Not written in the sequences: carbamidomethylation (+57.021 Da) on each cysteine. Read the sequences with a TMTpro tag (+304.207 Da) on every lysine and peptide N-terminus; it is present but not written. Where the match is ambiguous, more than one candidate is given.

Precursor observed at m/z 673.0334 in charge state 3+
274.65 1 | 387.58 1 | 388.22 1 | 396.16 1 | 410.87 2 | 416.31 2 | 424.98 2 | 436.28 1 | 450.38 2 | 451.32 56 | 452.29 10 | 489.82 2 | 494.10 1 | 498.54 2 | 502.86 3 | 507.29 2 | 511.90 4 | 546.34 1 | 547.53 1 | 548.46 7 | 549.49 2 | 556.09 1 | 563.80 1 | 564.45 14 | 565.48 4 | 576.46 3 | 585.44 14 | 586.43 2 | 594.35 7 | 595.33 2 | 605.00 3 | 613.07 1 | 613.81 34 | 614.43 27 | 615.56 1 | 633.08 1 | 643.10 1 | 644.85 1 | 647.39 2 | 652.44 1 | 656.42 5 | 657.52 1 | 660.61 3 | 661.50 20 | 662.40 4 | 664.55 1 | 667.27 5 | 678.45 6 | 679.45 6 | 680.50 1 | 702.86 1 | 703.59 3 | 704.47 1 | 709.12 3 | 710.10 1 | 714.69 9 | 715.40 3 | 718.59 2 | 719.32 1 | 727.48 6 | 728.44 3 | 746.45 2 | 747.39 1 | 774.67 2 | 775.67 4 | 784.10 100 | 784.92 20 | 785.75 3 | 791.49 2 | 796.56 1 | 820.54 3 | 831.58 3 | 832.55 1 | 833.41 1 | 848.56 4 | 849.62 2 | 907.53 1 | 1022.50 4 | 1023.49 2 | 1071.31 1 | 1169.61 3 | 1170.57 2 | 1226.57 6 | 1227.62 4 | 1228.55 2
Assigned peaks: [(784.10, "b12^2+"), (451.32, "y1"), (613.81, "b9^2+"), (661.50, "b10-H2O^2+ or y3-NH3"), (585.44, "b8^2+"), (564.45, "y2"), (452.29, "y1 isotope"), (594.35, "b3"), (678.45, "y3"), (1226.57, "b9"), (727.48, "b11^2+"), (1022.50, "b7"), (565.48, "y2 isotope"), (1227.62, "b9 isotope"), (848.56, "y5"), (511.90, "b7^2+"), (831.58, "y5-NH3"), (502.86, "b7-H2O^2+"), (1169.61, "b8"), (820.54, "b5"), (507.29, "b2"), (498.54, "y6^2+"), (1023.49, "b7 isotope"), (1170.57, "b8 isotope"), (849.62, "y5 isotope"), (595.33, "b3 isotope"), (832.55, "y5-NH3 isotope")]
Ranked matches:
* MASPESDFGINLK (prob. 99%)
Bond coverage: 9 of 12 | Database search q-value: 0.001 | Protein: Neuroblast differentiation-associated protein AHNAK (AHNAK, Q09666) | Location: 5550-5562 | Protein's organism: Homo sapiens | Cleavage: one end was not made by the enzyme | Order not shown by the fragments: M1-A2, P4-E5, S6-D7

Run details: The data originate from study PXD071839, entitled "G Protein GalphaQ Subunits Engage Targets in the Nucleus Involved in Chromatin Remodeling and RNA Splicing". The origin of the sample is Homo sapiens. Sample details: strain: HEK293A; material: cells; extract: streptavidin pulldown of biotinylated proteins; multiplexed conditions: Galphaq(Q209L)-TurboID, Galphaq(wild type)-TurboID, TurboID-CaaX control. Digestion protease: trypsin. The mass spectrometer used was Orbitrap Fusion, with CID as the fragmentation method. Fragment m/z values are accurate only to about 0.5.